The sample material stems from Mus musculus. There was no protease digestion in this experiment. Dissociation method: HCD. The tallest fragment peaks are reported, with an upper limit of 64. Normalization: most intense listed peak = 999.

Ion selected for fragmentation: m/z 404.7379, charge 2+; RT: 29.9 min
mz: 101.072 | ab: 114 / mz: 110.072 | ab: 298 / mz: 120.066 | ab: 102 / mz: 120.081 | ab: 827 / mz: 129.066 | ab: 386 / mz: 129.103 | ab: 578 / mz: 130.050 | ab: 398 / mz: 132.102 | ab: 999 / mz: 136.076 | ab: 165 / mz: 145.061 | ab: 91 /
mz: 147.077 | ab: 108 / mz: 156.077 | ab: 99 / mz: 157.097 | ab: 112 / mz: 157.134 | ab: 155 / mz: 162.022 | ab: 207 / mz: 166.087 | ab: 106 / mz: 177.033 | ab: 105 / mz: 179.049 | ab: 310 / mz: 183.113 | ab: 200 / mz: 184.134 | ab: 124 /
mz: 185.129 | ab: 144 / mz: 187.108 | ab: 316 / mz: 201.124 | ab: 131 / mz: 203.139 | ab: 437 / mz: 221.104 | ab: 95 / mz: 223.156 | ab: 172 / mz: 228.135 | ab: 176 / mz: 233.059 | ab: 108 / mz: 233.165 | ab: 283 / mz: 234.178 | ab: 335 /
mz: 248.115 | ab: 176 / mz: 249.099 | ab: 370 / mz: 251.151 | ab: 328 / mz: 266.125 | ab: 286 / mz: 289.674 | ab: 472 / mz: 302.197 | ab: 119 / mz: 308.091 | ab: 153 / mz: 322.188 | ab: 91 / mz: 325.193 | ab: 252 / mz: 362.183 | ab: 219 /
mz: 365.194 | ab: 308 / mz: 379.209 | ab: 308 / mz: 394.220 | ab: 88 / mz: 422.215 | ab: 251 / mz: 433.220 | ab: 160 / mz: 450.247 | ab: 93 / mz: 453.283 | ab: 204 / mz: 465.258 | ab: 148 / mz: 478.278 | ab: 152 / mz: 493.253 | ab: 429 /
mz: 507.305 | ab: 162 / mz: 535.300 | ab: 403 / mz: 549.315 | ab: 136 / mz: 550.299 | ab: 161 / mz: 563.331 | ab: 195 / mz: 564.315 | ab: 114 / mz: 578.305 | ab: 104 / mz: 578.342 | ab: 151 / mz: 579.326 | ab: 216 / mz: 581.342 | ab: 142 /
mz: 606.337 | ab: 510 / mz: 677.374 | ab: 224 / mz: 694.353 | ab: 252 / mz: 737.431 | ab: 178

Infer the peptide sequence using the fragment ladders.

A neutral mass of 807.461 Da follows from the precursor at m/z 404.7379 with charge 2+.

y ions in order from the C-terminus, measured from water plus a proton (19.018):
y1 132.102: +113.084 = L/I
y2 203.139: +71.037 = A
y4 453.283: +250.144 = a gap that could be H + L/I
y5 581.342: +128.059 = Q
y? 737.431: +156.089 = a gap that could be R, or G + V
Subtract the last y ion from the whole peptide (MH+): 71.04 = A

b series, read from the N-terminus, starting from a proton (1.007):
b? 129.066: +128.059 = a gap that could be Q, or A + G
b? 228.135: +99.069 = V
b? 493.253: +265.118 = a gap that could be H + Q
b? 606.337: +113.084 = L/I
b? 677.374: +71.037 = A
What is left from the last b ion to MH+ less water: 113.08 = L/I

The complement of y 737.431 lies 57.02 from b 129.066: G
The complement of y 453.283 lies 137.06 from b 493.253: H

The peptide matched here is AGVQHIAL; its mass is calculated as 807.460 Da. Note that the steps do not separate L from I.

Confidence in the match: 99%
Fragment annotation: y1 132.102 | y2 203.139 | y4 453.283 | y5 581.342 | y7 737.431 | b2 129.066 | b3 228.135 | b5 493.253 | b6 606.337 | b7 677.374 | y2-H2O 185.129 | y5-NH3 564.315 | a2 101.072 | a5 465.258 | a6 578.342 | int(HIA) 322.188 | int(VQH) 365.194 | int(QHI) 379.209 | int(GVQH) 422.215 | int(QHIA) 450.247 | int(VQHI) 478.278 | immonium H 110.072